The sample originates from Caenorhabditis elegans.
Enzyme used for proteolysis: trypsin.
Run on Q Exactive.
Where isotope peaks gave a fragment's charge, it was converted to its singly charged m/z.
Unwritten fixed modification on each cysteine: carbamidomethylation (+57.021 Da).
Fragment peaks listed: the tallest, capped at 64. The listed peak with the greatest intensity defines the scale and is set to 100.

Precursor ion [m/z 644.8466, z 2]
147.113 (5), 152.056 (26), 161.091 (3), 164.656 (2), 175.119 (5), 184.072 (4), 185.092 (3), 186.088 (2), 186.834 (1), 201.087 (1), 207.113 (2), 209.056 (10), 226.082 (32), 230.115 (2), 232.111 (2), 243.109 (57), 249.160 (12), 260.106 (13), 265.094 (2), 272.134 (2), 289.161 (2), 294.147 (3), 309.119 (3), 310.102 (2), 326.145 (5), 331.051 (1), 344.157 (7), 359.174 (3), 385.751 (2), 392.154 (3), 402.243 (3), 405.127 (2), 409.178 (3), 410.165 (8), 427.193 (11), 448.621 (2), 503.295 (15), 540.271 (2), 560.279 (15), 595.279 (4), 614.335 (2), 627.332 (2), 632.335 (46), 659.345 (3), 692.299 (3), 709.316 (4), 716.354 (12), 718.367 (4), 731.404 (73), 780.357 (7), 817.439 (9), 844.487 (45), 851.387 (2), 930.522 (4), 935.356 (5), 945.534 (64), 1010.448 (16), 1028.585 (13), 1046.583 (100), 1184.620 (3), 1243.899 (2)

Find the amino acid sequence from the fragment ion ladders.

A neutral mass of 1287.679 Da follows from the precursor at m/z 644.8466 with charge 2+.

y-ion ladder, read starting at the C-terminus, from H2O plus a proton (19.018):
y1 175.119: +156.101 = R
y2 289.161: +114.042 = N
y3 402.243: +113.082 = L/I
y4 503.295: +101.052 = T
y5 632.335: +129.040 = E
y6 731.404: +99.069 = V
y7 844.487: +113.083 = L/I
y8 945.534: +101.047 = T
y9 1046.583: +101.049 = T
MH+ exceeds the last y ion by 242.10, corresponding to possibly N + Q

b series, read from the N-terminus, starting from a proton (1.007):
b2 243.109: +242.102 = possibly N + Q
b3 344.157: +101.048 = T

That gives <gap 242.102>TTLVETLNR; these steps do not settle the rest. Each L may be isoleucine.

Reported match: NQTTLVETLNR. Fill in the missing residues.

242.102 = NQ (calculated 242.102)
Peptide mass: 1287.678 Da (calculated).

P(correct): 99%
Marked peaks:
- y9, 1046.583
- y6, 731.404
- y8, 945.534
- b2, 243.109
- y5, 632.335
- y7, 844.487
- b2-NH3, 226.082
- y4, 503.295
- b4-H2O, 427.193
- b3, 344.157
- y1, 175.119
- b3-H2O, 326.145
- y3, 402.243
- y2, 289.161
- internal QT, 230.115
- y2-NH3, 272.134
- b5-H2O, 540.271